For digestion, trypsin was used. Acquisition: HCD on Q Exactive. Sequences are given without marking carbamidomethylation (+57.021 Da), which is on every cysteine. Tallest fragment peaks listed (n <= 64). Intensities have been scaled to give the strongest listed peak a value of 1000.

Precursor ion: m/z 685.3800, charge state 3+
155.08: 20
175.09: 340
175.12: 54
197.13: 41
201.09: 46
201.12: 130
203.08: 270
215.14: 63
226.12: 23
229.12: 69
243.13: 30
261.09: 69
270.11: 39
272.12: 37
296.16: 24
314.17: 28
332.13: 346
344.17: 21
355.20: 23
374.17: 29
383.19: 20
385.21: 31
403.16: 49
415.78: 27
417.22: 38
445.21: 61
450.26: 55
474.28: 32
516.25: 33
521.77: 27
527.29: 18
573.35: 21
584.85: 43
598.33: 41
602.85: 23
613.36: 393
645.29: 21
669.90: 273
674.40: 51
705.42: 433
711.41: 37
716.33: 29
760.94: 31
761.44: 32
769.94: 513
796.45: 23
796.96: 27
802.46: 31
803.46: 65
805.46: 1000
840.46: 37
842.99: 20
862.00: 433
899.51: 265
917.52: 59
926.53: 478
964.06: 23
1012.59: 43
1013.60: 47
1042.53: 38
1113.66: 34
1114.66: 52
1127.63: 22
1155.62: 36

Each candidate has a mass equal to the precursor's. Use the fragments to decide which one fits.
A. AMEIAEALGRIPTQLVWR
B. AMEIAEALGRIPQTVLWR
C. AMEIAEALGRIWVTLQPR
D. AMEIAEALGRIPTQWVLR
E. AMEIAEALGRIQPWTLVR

The answer is AMEIAEALGRIPQTVLWR, option B. Matched b and y ion counts: 23 for A, 25 for B, 21 for C, 23 for D and 22 for E.

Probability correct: 99%
Marked peaks: 175.09 = a2+ | 175.12 = y1+ | 201.09 = AE internal | 201.12 = TV internal | 203.08 = b2+ | 215.14 = EI-CO internal | 226.12 = PQ internal | 243.13 = EI internal | 261.09 = ME internal | 272.12 = AEA internal | 296.16 = EIA-H2O internal | 314.17 = EIA internal | 332.13 = b3+ | 344.17 = y2-NH3+ | 374.17 = MEI internal | 385.21 = IAEA internal | 417.22 = a4+ | 445.21 = b4+ | 450.26 = y7++ | 474.28 = y3+ | 516.25 = b5+ | 521.77 = b10++ | 573.35 = y4+ | 584.85 = y9++ | 613.36 = y10++ | 645.29 = b6+ | 669.90 = y11++ | 674.40 = y5+ | 705.42 = y12++ | 716.33 = b7+ | 760.94 = y13-H2O++ | 761.44 = y13-H2O++ isotope | 769.94 = y13++ | 796.45 = y14-H2O++ | 796.96 = y14-NH3++ | 802.46 = y6+ | 805.46 = y14++ | 862.00 = y15++ | 899.51 = y7+ | 917.52 = y16-H2O++ | 926.53 = y16++ | 1012.59 = y8+ | 1013.60 = y8+ isotope | 1042.53 = b10+ | 1127.63 = a11+ | 1155.62 = b11+